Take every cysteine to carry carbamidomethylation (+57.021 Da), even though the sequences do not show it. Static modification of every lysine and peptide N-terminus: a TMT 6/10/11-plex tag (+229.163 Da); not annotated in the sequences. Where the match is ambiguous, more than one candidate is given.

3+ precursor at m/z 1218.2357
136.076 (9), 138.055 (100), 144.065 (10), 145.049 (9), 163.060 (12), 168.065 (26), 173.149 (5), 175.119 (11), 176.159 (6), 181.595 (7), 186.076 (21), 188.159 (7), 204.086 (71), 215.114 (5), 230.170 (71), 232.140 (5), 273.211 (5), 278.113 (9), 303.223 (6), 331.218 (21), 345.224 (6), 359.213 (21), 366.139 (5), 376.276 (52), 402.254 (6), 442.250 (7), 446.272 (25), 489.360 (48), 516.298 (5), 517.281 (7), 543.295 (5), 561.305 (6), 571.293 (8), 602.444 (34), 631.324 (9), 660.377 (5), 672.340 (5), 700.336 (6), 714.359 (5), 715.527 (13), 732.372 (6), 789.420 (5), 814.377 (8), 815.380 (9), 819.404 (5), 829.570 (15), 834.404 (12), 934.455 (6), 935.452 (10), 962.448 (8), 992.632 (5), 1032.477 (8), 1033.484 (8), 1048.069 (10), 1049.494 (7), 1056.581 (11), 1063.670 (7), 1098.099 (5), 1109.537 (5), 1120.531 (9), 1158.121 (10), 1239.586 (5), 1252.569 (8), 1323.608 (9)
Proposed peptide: TAN[Glycan:HexNAc2Hex7]DTSTEAYNLLLK - fairly high
PTMs: an N-glycan of composition HexNAc2Hex7 on N3 | Theoretical neutral mass: 3651.6801 Da | Precursor error: +1.4 ppm | Bonds covered: 13 of 14 | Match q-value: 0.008 | Observed mass: 3651.685 Da | Stretches of unproven order: T7-E8
Matched peaks: HexNAc fragment at 138.055; HexNAc at 204.086; intact tag at 230.170; y1 at 376.276; y2 at 489.360; y3 at 602.444; HexNAc-2H2O at 168.065; b1 at 331.218; HexNAc-H2O at 186.076; y5 at 829.570; y4 at 715.527; Y0^2+ at 1056.581; Y1^2+ at 1158.121; HexNAc fragment at 144.065; b4 at 631.324; Y immonium at 136.076; YN internal at 278.113; b9 at 1120.531; y7 at 1063.670; b8 at 1049.494; b2 at 402.254; a1 at 303.223; b5 at 732.372; b5-H2O at 714.359; b3 at 516.298; HexHexNAc at 366.139; y6 at 992.632; b6 at 819.404

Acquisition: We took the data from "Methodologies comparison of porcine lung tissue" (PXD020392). This one is from Sus scrofa domesticus. The sample: material: lung tissue; tmt mix: control and hydrogen sulfide inhalation lung samples; fraction: fraction 4. Protease used: trypsin. Instrument: Orbitrap Fusion Lumos (fragmentation by HCD).